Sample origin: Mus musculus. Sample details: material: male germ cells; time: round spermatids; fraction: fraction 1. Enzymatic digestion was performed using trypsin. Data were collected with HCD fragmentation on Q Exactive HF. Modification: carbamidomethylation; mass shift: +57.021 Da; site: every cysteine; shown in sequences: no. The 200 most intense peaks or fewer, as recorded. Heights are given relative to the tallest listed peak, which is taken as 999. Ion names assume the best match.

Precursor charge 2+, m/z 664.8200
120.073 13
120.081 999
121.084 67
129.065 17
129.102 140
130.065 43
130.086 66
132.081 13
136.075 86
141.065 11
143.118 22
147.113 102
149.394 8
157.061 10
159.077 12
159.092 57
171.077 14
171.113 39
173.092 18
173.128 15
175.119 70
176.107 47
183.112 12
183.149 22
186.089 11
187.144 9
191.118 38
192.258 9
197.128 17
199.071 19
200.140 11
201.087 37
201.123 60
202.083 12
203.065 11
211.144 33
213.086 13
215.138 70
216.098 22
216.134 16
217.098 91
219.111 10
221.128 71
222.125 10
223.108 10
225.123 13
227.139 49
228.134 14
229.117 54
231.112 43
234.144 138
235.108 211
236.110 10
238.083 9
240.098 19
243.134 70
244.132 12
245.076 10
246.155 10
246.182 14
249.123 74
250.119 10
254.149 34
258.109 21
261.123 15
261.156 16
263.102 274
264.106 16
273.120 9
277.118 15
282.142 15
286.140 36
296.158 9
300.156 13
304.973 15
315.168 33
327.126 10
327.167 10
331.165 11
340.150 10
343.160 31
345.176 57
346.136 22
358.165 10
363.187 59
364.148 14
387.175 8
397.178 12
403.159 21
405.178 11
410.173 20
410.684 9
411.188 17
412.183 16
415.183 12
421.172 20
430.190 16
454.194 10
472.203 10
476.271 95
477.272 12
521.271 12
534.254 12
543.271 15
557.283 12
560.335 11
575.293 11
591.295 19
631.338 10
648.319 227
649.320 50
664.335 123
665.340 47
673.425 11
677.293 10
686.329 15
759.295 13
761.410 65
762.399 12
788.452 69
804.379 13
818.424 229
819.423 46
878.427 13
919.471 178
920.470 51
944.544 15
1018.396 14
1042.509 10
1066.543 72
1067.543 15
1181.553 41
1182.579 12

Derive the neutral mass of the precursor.
Result 1327.625 Da; calc: (m/z − 1.00728) × 2.

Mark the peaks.
m/z 147.113: y1+ +K
m/z 234.144: y2+ +S
m/z 363.187: y3+ +E
m/z 476.271: y4+ +L
m/z 591.295: y5+ +D
m/z 648.319: y6+ +G
m/z 761.410: y7+ +I
m/z 818.424: y8+ +G
m/z 919.471: y9+ +T
m/z 1066.543: y10+ +F
m/z 263.102: b2+ +FD
m/z 410.173: b3+ +F
m/z 129.102: y1-H2O+
m/z 130.086: y1-NH3+
m/z 216.134: y2-H2O+
m/z 345.176: y3-H2O+
m/z 235.108: a2+
m/z 141.065: internal TG-H2O
m/z 143.118: internal GI-CO
m/z 159.077: internal TG
m/z 171.113: internal GI
m/z 201.123: internal DL-CO
m/z 215.138: internal LE-CO
m/z 221.128: internal FT-CO
m/z 225.123: internal LE-H2O
m/z 228.134: internal GIG
m/z 229.117: internal DL
m/z 231.112: internal FT-H2O
m/z 243.134: internal LE
m/z 249.123: internal FT
m/z 286.140: internal IGD
m/z 343.160: internal GIGD
m/z 346.136: internal DFT-H2O
m/z 364.148: internal DFT
m/z 415.183: internal GDLE
m/z 421.172: internal DFTG
m/z 120.081: immonium F
m/z 121.084: immonium F iso1
m/z 236.110: a2+ iso1
m/z 264.106: b2+ iso1
m/z 477.272: y4+ iso1
m/z 649.320: y6+ iso1
m/z 819.423: y8+ iso1
m/z 920.470: y9+ iso1
m/z 1067.543: y10+ iso1

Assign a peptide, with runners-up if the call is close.
FDFTGIGDLESK
Probability: 99%